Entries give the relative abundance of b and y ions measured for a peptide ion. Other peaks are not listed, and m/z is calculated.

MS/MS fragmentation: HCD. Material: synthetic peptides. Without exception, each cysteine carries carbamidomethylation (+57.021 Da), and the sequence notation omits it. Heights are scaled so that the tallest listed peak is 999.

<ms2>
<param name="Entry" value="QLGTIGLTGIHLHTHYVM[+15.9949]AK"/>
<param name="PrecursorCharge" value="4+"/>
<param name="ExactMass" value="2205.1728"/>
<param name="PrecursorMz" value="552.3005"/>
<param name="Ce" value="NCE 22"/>
<mzs>847.446 818.935 762.393 711.869 693.379 687.363 655.684 636.677 627.317 626.816 602.994 565.300 546.292 508.598 474.915 433.215 365.185 242.150 147.113</mzs>
<intensities>104 18 179 111 29 16 440 21 23 61 406 999 65 142 39 20 64 64 13</intensities>
<ion>"y15++" "y14++" "y13++" "y12++" "y19+++" "b19+++" "y18+++" "y17+++" "y5+" "y10++" "y16+++" "y15+++" "y14+++" "y13+++" "y12+++" "y7++" "y3+" "b2+" "y1+"</ion>
</ms2>

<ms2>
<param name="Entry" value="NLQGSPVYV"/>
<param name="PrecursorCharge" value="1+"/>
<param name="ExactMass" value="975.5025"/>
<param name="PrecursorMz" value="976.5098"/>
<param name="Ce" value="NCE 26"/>
<mzs>859.431 696.367 500.246 477.271 281.150</mzs>
<intensities>160 140 160 999 234</intensities>
<ion>"b8+" "b7+" "b5+" "y4+" "y2+"</ion>
</ms2>

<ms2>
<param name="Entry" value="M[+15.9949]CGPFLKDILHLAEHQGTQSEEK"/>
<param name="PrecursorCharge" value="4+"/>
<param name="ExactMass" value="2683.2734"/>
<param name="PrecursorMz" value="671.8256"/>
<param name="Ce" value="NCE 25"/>
<mzs>965.422 917.950 889.939 846.730 846.420 821.410 803.895 803.716 793.076 778.358 774.069 747.353 721.370 678.823 664.828 655.322 655.001 636.315 622.281 620.289 612.302 596.299 593.629 573.960 547.942 539.757 536.266 522.241 498.571 492.230 483.215 453.712 365.095 308.073 276.155 147.113</mzs>
<intensities>110 123 350 338 218 269 143 294 999 512 364 706 206 369 269 439 170 679 324 127 164 113 179 410 59 152 93 138 238 100 167 272 140 414 318 296</intensities>
<ion>"b8+" "y16++" "b15++" "b22+++" "y22+++" "b14++" "y14++" "b21+++" "y21+++" "y7+" "y20+++" "y13++" "b12++" "y12++" "b11++" "b17+++" "y17+++" "b16+++" "y11++" "y5+" "y16+++" "b10++" "b15+++" "y15+++" "b14+++" "b9++" "y14+++" "y9++" "y13+++" "y4+" "b8++" "y8++" "b3+" "b2+" "y2+" "y1+"</ion>
</ms2>

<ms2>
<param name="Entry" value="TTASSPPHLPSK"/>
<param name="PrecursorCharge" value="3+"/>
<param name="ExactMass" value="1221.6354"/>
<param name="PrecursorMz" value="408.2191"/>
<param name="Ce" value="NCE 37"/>
<mzs>949.510 862.478 775.446 678.393 581.341 561.301 444.282 431.743 388.227 339.700 331.198 291.174 274.140 234.145 203.103 147.113</mzs>
<intensities>39 46 422 558 192 7 381 31 615 329 999 162 5 294 308 256</intensities>
<ion>"y9+" "y8+" "y7+" "y6+" "y5+" "y11++" "y4+" "y8++" "y7++" "y6++" "y3+" "y5++" "b3+" "y2+" "b2+" "y1+"</ion>
</ms2>

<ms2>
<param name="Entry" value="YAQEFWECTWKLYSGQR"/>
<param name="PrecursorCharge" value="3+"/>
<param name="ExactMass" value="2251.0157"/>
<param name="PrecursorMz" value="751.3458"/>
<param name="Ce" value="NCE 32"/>
<mzs>1613.753 1427.674 1298.631 1138.600 1044.983 1037.553 1009.465 946.919 945.436 880.914 851.473 825.357 807.380 723.378 714.340 649.819 639.277 610.294 569.804 519.280 492.209 447.231 426.240 363.166 360.199 305.651 303.178 235.108 175.119</mzs>
<intensities>34 128 191 140 247 226 328 145 758 999 399 22 886 742 629 450 51 686 70 49 159 428 86 334 136 9 12 542 121</intensities>
<ion>"y12+" "y11+" "y10+" "y9+" "y16++" "y8+" "y15++" "b14++" "y14++" "y13++" "y7+" "b6+" "y12++" "y6+" "y11++" "y10++" "b5+" "y5+" "y9++" "y8++" "b4+" "y4+" "y7++" "b3+" "y3+" "y5++" "y2+" "b2+" "y1+"</ion>
</ms2>

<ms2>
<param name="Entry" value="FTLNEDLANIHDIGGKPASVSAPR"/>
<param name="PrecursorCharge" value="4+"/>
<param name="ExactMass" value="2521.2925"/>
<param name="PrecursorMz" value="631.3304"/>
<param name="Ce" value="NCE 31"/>
<mzs>1024.032 959.511 901.997 845.455 809.937 792.415 784.431 758.733 752.915 721.038 696.373 683.024 640.010 627.844 616.341 601.667 570.330 563.973 540.294 513.788 464.585 430.241 392.719 344.193 343.209 249.123 175.119</mzs>
<intensities>183 406 290 708 546 222 999 425 160 785 635 300 377 380 431 223 254 259 118 158 191 235 534 205 95 668 228</intensities>
<ion>"y20++" "y19++" "y18++" "y17++" "y16++" "y23+++" "y8+" "y22+++" "y15++" "y21+++" "y14++" "y20+++" "y19+++" "y13++" "y6+" "y18+++" "y12++" "y17+++" "y16+++" "y11++" "y14+++" "y4+" "y8++" "y7++" "y3+" "b2+" "y1+"</ion>
</ms2>